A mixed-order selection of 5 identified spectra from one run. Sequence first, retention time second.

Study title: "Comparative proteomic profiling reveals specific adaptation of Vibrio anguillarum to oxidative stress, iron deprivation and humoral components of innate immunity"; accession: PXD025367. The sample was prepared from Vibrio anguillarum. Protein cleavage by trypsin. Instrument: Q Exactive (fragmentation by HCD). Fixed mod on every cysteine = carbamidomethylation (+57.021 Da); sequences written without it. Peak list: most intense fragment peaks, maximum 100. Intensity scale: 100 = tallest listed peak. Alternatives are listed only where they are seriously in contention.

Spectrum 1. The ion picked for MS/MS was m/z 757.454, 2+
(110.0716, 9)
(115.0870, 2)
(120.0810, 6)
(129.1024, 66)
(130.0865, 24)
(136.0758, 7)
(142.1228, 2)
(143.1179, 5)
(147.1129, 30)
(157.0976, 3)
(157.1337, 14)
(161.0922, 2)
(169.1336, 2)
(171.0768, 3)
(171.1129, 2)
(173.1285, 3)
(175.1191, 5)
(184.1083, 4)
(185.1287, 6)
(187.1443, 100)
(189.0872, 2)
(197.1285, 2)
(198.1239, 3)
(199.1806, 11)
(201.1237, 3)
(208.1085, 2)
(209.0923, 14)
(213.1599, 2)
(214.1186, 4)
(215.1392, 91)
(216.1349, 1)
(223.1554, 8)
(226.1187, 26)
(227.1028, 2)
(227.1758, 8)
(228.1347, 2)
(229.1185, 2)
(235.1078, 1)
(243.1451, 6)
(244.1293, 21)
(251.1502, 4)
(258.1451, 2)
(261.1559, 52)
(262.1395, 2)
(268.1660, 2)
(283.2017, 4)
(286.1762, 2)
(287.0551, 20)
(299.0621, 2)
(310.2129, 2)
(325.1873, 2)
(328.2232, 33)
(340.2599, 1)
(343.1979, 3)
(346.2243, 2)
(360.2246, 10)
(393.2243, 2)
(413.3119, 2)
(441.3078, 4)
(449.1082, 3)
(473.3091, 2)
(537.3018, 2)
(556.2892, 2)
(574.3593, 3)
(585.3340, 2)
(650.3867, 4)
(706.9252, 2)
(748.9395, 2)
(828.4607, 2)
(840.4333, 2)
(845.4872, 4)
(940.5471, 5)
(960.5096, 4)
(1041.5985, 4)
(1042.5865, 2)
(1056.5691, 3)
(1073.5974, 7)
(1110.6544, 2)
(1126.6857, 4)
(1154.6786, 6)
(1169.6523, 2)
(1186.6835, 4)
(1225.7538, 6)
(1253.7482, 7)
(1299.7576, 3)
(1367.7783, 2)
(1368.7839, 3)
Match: TLLIIDRDTLVNK (99%)
Peak identities:
y1: 147.11
y2: 261.16
y3: 360.22
y4: 473.31
y5: 574.36
y7: 845.49
y8: 960.51
y9: 1073.60
y9++: 537.30
y10: 1186.68
y11: 1299.76
y11++: 650.39
y12++: 706.93
b2: 215.14
b3: 328.22
b4: 441.31
b8: 940.55
b9: 1041.60
b10: 1154.68
b11: 1253.75
y1-H2O: 129.10
y1-NH3: 130.09
y2-H2O: 243.15
y2-NH3: 244.13
y3-NH3: 343.20
y7-NH3: 828.46
y9-NH3: 1056.57
y10-NH3: 1169.65
y10-NH3++: 585.33
b2-H2O: 197.13
b3-H2O: 310.21
a2: 187.14
a4: 413.31
a10: 1126.69
a11: 1225.75
precursor-NH3++: 748.94
internal LL-CO: 199.18
internal ID-CO: 201.12
internal LV: 213.16
internal VN: 214.12
internal LL: 227.18
internal ID: 229.12
internal LLI: 340.26
Eluted at 25.4 min

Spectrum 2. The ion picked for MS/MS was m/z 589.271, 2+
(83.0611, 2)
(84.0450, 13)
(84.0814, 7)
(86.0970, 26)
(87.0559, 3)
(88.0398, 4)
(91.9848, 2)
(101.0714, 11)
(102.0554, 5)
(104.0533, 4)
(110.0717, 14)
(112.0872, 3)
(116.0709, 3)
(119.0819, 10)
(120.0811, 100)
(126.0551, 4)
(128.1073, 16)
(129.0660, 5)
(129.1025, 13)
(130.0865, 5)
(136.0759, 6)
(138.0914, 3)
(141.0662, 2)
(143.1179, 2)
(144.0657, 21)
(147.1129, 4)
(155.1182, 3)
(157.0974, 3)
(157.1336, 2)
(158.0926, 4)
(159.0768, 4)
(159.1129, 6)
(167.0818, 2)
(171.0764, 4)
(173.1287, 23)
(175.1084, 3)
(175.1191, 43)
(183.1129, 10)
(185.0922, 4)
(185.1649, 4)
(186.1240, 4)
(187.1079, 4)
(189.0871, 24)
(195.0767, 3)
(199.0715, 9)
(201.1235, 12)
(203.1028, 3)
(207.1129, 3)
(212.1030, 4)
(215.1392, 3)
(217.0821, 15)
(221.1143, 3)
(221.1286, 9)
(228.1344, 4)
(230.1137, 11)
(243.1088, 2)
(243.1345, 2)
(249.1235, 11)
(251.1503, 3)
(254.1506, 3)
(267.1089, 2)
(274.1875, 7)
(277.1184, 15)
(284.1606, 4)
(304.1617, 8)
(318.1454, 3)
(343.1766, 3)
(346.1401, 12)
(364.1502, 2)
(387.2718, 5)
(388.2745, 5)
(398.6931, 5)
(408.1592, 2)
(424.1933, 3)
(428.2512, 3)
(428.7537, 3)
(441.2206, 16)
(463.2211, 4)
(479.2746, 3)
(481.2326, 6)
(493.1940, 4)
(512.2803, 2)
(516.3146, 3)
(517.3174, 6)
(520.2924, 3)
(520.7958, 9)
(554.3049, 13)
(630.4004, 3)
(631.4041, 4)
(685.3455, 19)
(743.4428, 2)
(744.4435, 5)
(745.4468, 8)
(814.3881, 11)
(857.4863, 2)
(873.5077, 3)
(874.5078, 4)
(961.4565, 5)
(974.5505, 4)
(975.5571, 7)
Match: DTFEMLHER (99%)
Peak identities:
y1: 175.12
y2: 304.16
y3: 441.22
y4: 554.30
y5: 685.35
y5++: 343.18
y6: 814.39
y7: 961.46
y7++: 481.23
b2: 217.08
b3: 364.15
b4: 493.19
y1-NH3: 158.09
y3-NH3: 424.19
y6-H2O++: 398.69
b2-H2O: 199.07
b3-H2O: 346.14
a1: 88.04
a2: 189.09
internal TF-CO: 221.13
internal TF: 249.12
internal LH: 251.15
internal HE: 267.11
internal FE: 277.12
internal FEM: 408.16
E-H2O immonium: 84.05
L/I immonium: 86.10
E immonium: 102.06
M immonium: 104.05
H immonium: 110.07
R-NH3 immonium: 112.09
F immonium: 120.08
Eluted at 18.0 min

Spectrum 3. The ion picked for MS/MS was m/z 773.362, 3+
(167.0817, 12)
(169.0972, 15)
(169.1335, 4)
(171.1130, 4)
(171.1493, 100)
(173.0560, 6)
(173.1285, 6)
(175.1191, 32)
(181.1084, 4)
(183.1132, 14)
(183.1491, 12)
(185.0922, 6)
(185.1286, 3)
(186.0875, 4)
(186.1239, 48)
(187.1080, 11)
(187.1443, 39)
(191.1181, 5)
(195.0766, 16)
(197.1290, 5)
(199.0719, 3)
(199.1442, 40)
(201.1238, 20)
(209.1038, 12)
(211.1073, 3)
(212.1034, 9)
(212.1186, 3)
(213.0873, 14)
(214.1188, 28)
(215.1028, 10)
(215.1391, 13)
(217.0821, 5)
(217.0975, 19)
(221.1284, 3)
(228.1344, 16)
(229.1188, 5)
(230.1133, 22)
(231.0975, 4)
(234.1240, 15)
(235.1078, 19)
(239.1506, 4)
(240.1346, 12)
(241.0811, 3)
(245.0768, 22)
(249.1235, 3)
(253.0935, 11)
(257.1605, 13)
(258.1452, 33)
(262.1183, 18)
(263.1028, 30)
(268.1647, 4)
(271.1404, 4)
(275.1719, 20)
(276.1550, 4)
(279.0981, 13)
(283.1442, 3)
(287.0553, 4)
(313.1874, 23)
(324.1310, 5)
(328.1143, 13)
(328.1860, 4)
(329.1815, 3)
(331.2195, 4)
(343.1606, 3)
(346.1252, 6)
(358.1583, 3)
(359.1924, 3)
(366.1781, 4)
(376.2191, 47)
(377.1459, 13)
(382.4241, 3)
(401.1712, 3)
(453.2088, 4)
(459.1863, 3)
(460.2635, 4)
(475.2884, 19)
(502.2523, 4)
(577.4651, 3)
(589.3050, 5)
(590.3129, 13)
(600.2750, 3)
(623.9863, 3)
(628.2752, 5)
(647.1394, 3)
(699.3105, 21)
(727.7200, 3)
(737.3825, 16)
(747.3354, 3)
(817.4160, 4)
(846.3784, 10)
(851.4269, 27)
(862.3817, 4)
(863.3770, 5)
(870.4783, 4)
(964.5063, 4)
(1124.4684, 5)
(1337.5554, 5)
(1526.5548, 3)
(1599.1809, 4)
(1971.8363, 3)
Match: FDLDHAFYDETLNFDVTQK (99%)
Peak identities:
y2: 275.17
y3: 376.22
y4: 475.29
y5: 590.31
y6: 737.38
y7: 851.43
y8: 964.51
b2: 263.10
b5: 628.28
b6: 699.31
b7: 846.38
b9: 1124.47
y2-H2O: 257.16
y2-NH3: 258.15
y3-NH3: 359.19
a2: 235.11
a5: 600.28
internal DHA: 324.13
internal DET-H2O: 328.11
internal TLN: 329.18
internal DET: 346.13
internal LDH: 366.18
internal NFD: 377.15
Eluted at 47.3 min

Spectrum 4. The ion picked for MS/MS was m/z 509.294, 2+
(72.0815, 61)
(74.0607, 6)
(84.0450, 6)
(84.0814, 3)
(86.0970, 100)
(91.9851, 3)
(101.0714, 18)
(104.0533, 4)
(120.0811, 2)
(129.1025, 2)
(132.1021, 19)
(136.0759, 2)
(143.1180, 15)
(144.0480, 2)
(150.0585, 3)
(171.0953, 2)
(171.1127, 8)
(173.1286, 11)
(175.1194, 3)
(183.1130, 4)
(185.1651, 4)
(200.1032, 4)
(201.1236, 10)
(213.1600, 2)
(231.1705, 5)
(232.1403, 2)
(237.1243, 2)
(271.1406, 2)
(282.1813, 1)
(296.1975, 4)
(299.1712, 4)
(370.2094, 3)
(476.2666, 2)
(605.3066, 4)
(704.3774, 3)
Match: ISIVEIMGR (99%)
Peak identities:
y1: 175.12
y2: 232.14
y4: 476.27
y5: 605.31
y6: 704.38
b2: 201.12
b2-H2O: 183.11
b3-H2O: 296.20
a2: 173.13
internal IV-CO: 185.17
internal IV: 213.16
V immonium: 72.08
E-H2O immonium: 84.05
L/I immonium: 86.10
M immonium: 104.05
Eluted at 33.3 min

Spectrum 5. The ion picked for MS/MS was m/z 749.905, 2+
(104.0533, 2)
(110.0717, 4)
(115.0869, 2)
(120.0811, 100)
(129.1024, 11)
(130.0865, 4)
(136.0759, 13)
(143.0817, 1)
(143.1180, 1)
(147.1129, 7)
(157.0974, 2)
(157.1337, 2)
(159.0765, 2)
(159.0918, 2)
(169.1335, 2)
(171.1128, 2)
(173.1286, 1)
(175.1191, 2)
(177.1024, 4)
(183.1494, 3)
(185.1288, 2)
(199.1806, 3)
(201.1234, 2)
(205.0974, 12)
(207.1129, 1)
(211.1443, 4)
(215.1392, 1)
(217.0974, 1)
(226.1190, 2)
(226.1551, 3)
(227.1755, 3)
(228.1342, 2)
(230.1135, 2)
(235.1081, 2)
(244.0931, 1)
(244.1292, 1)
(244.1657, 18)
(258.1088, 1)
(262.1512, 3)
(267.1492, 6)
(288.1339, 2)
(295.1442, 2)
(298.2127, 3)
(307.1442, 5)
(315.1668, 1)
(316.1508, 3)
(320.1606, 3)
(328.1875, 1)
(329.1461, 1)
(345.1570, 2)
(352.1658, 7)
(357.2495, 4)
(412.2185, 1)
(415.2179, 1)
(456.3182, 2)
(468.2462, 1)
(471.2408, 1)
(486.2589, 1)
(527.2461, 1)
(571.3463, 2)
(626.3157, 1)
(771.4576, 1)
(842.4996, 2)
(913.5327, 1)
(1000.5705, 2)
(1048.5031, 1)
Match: FGFFSAASLDVLPK (99%)
Peak identities:
y1: 147.11
y2: 244.17
y3: 357.25
y4: 456.32
y5: 571.35
y7: 771.46
y8: 842.50
y9: 913.53
y10: 1000.57
b2: 205.10
b3: 352.17
y1-H2O: 129.10
y1-NH3: 130.09
y2-H2O: 226.16
a2: 177.10
internal AA-CO: 115.09
internal AA: 143.08
internal SA: 159.08
internal SL-CO: 173.13
internal LP-CO: 183.15
internal SL: 201.12
internal FS-CO: 207.11
internal LP: 211.14
internal FS-H2O: 217.10
internal SAA: 230.11
internal FS: 235.11
internal FF-CO: 267.15
internal FF: 295.14
internal SLD: 316.15
internal LDV: 328.19
internal SLDV: 415.22
F immonium: 120.08
Eluted at 51.4 min